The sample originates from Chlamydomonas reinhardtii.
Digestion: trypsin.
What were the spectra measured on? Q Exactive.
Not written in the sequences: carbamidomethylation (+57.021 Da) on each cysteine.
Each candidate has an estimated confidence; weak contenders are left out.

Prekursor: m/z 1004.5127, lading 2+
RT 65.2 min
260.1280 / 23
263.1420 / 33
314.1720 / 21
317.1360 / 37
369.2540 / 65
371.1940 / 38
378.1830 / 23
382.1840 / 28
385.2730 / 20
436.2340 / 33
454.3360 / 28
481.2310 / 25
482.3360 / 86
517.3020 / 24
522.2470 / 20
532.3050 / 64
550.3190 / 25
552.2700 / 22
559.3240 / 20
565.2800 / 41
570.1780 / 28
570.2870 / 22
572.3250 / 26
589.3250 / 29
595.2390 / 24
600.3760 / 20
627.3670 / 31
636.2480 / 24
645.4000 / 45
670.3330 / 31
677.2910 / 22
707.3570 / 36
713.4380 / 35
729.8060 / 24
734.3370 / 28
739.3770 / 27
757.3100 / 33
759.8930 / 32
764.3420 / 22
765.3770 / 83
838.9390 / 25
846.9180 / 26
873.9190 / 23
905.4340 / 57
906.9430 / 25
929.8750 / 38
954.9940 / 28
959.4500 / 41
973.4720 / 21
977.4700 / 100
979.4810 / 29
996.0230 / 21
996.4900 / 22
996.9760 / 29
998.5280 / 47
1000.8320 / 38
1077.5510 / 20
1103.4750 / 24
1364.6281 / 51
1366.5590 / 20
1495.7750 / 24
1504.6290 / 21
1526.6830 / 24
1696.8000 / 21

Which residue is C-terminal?
Arginine, symbol R.

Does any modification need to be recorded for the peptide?
Yes, this peptide carries deamidation on N8.

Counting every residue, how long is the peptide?
Length: 18 residues.

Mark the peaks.
y8+ = 977.4700, b5+ = 482.3360, y6+ = 765.3770, b4+ = 369.2540, y16++ = 905.4340, b6+ = 645.4000, y8-H2O+ = 959.4500, y4+ = 565.2800, y3+ = 436.2340, y13+ = 1526.6830, y15+ = 1696.8000

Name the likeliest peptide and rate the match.
1. VVIGLYGN[Deamidated]DVPDTVENFR (highly likely, 90%)

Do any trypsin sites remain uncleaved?
Missed sites: 0.

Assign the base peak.
The annotation at m/z 977.4700 is y8+, which stands for the last 8 residues (PDTVENFR), charge 1+.